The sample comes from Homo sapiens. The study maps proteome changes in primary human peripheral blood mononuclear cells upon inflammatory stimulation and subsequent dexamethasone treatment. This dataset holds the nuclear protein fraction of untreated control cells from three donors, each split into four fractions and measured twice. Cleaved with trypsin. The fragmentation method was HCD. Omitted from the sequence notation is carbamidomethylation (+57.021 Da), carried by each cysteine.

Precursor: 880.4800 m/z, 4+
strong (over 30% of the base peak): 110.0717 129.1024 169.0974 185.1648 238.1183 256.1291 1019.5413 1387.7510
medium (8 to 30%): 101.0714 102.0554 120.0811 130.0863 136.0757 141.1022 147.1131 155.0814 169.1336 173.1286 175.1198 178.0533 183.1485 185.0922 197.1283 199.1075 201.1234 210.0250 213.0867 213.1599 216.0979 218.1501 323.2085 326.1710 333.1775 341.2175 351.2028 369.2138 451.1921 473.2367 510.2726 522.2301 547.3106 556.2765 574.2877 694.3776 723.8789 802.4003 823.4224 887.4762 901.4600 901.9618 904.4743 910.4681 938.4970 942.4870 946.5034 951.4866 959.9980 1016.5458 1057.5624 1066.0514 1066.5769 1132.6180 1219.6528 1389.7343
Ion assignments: y1 +K (147.11); y2 +A (218.15); y3 +D (333.18); y5 +TI (547.31); y6 +F (694.38); y7 +E (823.42); y9 +PV (1019.54); y9^2 (510.27); y10 +L (1132.62); y11 +S (1219.65); y13 +PA (1387.75); b2 +VL (213.16); b21^2 (1016.55); y1-H2O (129.10); y1-NH3 (130.09); y2-NH3 (201.12); y8-H2O (904.47); b22-NH3^2 (1057.56); a2 (185.16); int(PA-CO) (141.10); int(GP) (155.08); int(PA) (169.10); int(VP-CO) (169.13); int(VP) (197.13); int(PT) (199.11); int(NT) (216.10); int(PAS-H2O) (238.12); int(PAS) (256.13); int(PVE) (326.17); int(PASL) (369.21); int(PTHD) (451.19); int(PVEF) (473.24); int(PTHDA) (522.23); int(PVEFT) (574.29); E immonium (102.06); H immonium (110.07); F immonium (120.08)
Peptide: VLPTHDASKVKASGPGLNTTGVPASLPVEFTIDAK selected as M+1 (80%); else VLPTHDASKVKASGPGLN[Deamidated]TTGVPASLPVEFTIDAK (5%)
The 1 Da shift has two readings: isotope or deamidation.